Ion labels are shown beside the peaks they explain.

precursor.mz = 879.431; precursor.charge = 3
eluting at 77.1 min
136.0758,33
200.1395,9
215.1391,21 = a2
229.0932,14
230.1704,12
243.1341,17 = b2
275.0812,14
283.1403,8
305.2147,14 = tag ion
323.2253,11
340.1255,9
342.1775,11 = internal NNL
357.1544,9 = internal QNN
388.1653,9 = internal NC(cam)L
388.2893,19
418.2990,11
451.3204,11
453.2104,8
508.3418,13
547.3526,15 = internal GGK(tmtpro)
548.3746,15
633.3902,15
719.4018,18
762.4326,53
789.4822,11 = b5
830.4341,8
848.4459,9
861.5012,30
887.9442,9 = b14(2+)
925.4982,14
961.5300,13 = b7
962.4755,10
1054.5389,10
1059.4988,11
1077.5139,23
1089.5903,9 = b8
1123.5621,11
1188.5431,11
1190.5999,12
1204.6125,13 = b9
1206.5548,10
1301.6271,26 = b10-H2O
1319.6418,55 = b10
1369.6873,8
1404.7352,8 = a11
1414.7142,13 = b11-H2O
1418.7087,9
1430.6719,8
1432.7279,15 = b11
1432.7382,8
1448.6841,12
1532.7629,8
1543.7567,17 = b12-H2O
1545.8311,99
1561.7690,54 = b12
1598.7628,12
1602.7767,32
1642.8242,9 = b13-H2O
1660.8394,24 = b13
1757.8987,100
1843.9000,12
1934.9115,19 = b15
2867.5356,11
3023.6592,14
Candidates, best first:
* LEGGK(tmtpro)GDQDDLEVNC(cam)LQNNLT (prob. 99%)
Modified residues: a TMTpro tag on K5 and carbamidomethylation on C15
Calculated monoisotopic mass: 2635.2720 Da
Explained intensity: 34%
Bond coverage: 11 of 20
From protein: Chondroitin sulfate proteoglycan 5 (Cspg5, Q9ERQ6)
Location: 551-571

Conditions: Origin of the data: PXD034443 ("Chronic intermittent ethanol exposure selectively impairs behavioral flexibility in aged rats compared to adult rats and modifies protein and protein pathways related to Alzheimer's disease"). The sample originates from Rattus norvegicus. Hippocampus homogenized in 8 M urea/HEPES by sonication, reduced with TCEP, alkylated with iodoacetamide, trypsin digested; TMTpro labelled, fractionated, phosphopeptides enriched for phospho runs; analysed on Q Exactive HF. Protein digestion was performed with trypsin. Instrument = Q Exactive HF.